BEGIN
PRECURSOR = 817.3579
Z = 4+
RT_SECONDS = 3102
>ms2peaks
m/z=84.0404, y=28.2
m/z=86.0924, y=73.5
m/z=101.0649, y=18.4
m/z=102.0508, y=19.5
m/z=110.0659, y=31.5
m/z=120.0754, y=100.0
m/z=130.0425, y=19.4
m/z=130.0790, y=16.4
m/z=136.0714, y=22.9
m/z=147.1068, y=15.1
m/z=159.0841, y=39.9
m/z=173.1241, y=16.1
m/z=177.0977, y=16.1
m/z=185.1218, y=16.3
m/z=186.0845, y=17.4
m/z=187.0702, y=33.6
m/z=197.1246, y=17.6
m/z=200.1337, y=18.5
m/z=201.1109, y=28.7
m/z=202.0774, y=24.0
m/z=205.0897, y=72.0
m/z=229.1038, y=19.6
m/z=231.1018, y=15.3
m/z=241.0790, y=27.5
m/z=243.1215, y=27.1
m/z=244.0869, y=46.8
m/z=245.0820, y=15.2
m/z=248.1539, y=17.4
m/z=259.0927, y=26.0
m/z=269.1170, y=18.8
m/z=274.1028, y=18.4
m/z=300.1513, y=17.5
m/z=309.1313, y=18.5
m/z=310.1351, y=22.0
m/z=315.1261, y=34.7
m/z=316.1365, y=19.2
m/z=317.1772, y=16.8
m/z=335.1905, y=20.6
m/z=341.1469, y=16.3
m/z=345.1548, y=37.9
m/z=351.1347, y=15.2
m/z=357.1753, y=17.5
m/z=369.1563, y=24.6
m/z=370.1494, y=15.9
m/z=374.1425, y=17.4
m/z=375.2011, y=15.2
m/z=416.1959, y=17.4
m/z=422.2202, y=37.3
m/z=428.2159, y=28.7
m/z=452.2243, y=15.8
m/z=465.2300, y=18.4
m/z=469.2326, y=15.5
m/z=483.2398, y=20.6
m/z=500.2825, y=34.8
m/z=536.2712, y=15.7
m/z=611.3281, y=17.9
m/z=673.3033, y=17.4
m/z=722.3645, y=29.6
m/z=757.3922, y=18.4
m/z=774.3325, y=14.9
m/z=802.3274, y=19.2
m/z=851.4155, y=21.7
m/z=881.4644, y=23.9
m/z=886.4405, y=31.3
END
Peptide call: EREEEEFEEELDAQDEEMLEEQPVER
Est. probability: 60%
Peak annotations:
  500.28 y4
  757.39 y6
  886.44 y7
  673.30 b5
  802.33 b6
  611.33 y5-NH3
  774.33 b12-NH3^2+

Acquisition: The peptides come from proteins digested with trypsin.